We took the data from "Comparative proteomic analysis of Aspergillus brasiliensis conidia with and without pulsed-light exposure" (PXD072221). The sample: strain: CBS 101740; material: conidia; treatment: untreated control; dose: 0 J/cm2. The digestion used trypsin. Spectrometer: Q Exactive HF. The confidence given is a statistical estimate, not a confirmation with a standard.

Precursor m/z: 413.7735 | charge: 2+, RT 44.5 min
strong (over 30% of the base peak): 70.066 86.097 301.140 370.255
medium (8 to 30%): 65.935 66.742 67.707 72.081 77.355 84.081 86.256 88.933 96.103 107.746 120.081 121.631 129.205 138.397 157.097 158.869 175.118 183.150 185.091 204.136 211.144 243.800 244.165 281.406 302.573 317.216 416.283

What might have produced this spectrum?
1. SPLLVIGK (near certain, 98%)

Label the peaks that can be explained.
y2 +GK	204.136
y3 +I	317.216
y4 +V	416.283
y7²⁺ +PLL	370.255
b2 +SP	185.091
a2	157.097
int PL-CO	183.150
int PL	211.144
immonium P	70.066
immonium V	72.081
immonium K-NH3	84.081
immonium L/I	86.097

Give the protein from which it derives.
2-hydroxyacyl-CoA lyase (ASPBRDRAFT_54960, A0A1L9UIX3), residues 839 to 846.

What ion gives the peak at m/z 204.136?
The annotation at m/z 204.136 is y2, which stands for the last 2 residues (GK), charge 1+.

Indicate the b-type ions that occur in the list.
b2.